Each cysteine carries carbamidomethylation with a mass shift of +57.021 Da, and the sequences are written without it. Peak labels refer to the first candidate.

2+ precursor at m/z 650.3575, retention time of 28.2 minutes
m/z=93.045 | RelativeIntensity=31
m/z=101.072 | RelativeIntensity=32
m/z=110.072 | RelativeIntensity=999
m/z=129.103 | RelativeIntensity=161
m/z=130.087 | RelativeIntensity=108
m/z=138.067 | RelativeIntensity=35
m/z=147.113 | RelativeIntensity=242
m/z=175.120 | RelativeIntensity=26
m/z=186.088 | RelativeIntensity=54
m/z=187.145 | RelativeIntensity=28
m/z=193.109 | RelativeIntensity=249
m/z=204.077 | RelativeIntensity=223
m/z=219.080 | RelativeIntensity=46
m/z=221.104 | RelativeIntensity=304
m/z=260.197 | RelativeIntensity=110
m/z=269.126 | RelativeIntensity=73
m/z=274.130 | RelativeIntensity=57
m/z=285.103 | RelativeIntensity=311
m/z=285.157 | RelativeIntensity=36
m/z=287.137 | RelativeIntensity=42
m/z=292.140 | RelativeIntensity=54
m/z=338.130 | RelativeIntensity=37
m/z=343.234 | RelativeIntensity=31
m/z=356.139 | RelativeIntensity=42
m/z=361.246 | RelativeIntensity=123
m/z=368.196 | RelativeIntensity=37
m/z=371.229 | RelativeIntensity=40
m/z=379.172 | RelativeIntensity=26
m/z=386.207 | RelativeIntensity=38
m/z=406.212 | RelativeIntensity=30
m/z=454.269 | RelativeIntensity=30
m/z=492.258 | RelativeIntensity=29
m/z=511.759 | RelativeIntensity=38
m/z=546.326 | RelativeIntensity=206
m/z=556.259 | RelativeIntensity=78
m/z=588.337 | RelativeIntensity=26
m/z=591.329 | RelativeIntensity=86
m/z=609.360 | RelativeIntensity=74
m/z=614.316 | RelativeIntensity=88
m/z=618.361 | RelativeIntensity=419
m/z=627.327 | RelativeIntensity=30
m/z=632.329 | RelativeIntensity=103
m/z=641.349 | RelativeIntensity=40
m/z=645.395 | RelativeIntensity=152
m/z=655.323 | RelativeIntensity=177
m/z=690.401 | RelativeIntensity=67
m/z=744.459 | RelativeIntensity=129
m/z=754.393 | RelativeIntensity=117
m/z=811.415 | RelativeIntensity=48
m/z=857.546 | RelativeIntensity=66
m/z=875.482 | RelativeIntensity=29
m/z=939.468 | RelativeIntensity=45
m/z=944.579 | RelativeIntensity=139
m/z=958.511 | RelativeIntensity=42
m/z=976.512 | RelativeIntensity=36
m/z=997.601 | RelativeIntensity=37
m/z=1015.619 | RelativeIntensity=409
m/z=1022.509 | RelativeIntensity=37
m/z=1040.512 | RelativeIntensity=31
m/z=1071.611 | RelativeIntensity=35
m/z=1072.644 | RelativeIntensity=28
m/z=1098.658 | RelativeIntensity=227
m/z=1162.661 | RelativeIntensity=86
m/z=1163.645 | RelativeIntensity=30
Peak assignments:
ion	m/z
immonium Q	101.072
immonium H	110.072
y1-18	129.103
y1-17	130.087
y1	147.113
int(GQ)	186.088
int(M(ox)A)	219.080
b2-64	221.104
y2	260.197
int(GQT-18)	269.126
b2	285.103
int(VGQ)	285.157
int(GQT)	287.137
b3-64	292.140
b3-18	338.130
y3-18	343.234
b3	356.139
y3	361.246
int(ASLV)	371.229
b4-64	379.172
int(VGQT)	386.207
b8^2+	406.212
b5-64	492.258
b10-18^2+	511.759
y5	546.326
b5	556.259
b6-64	591.329
p-64^2+	618.361
a6	627.327
p-18^2+	641.349
y6	645.395
b6	655.323
y7	744.459
b7	754.393
b8	811.415
y8	857.546
b9-64	875.482
b9	939.468
y9	944.579
y10-18	997.601
y10	1015.619
b10-18	1022.509
b10	1040.512
y11-64	1098.658
y11	1162.661
Hits:
1) HM(ox)ASLVVGQTIK, very strong, 99%
Modified residues: oxidation on M2
Elemental formula: C56H98N16O17S
Backbone bonds with an ion: 11 of 11
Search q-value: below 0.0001
Source protein: NADH-cytochrome b5 reductase (FUG_LOCUS245042, A0A2H3FXS3)
Position in protein: 151-162
Protein's organism: Gibberella zeae
Neutral mass: 1298.700 Da
Order not fixed by the main ion series: none

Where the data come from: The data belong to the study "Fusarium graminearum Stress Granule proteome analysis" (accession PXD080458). Taxon: Fusarium graminearum. Recorded for this sample: extract: stress granule-enriched fraction. The proteins were cleaved with trypsin. Acquisition instrument: Q Exactive.